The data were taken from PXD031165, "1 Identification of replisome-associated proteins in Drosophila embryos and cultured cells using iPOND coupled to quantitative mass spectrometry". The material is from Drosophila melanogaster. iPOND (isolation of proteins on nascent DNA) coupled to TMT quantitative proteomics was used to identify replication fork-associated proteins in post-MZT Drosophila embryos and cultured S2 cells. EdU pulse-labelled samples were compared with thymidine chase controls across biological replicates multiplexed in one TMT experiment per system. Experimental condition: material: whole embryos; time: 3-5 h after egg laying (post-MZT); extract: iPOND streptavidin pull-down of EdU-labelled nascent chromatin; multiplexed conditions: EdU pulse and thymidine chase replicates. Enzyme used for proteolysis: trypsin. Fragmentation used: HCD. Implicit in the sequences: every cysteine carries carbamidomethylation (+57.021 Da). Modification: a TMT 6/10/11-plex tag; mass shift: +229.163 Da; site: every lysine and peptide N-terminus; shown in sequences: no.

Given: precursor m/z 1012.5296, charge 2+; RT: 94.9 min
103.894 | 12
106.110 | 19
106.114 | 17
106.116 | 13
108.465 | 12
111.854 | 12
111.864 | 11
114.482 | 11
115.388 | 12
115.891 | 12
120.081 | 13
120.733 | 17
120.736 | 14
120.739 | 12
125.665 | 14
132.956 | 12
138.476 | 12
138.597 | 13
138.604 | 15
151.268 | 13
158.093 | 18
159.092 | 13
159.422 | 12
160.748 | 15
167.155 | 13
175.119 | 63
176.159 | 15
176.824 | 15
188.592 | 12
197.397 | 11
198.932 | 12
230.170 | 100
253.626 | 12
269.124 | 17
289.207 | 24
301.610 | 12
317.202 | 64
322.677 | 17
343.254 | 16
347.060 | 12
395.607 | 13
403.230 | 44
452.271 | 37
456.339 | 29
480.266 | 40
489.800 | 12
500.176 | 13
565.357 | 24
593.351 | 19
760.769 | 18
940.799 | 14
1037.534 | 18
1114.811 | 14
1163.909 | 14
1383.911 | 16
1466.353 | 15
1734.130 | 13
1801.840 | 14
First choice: SYIIDSEIVAWDVER
Conf.: 90%
Modified residues: only the fixed ones
Mass error: -0.9 ppm
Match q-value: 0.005
Neutral mass: 2023.045 Da
Fragment ions:
103.894 | 12 none
106.110 | 19 none
106.114 | 17 none
106.116 | 13 none
108.465 | 12 none
111.854 | 12 none
111.864 | 11 none
114.482 | 11 none
115.388 | 12 none
115.891 | 12 none
120.081 | 13 none
120.733 | 17 none
120.736 | 14 none
120.739 | 12 none
125.665 | 14 none
132.956 | 12 none
138.476 | 12 none
138.597 | 13 none
138.604 | 15 none
151.268 | 13 none
158.093 | 18 y_1-NH3
159.092 | 13 immonium W
159.422 | 12 none
160.748 | 15 none
167.155 | 13 none
175.119 | 63 y_1
176.159 | 15 none
176.824 | 15 none
188.592 | 12 none
197.397 | 11 none
198.932 | 12 none
230.170 | 100 cleaved tag
253.626 | 12 none
269.124 | 17 none
289.207 | 24 a_1
301.610 | 12 none
317.202 | 64 b_1
322.677 | 17 none
343.254 | 16 none
347.060 | 12 none
395.607 | 13 none
403.230 | 44 y_3
452.271 | 37 a_2
456.339 | 29 none
480.266 | 40 b_2
489.800 | 12 none
500.176 | 13 none
565.357 | 24 a_3
593.351 | 19 b_3
760.769 | 18 none
940.799 | 14 none
1037.534 | 18 b_7
1114.811 | 14 none
1163.909 | 14 none
1383.911 | 16 none
1466.353 | 15 none
1734.130 | 13 none
1801.840 | 14 none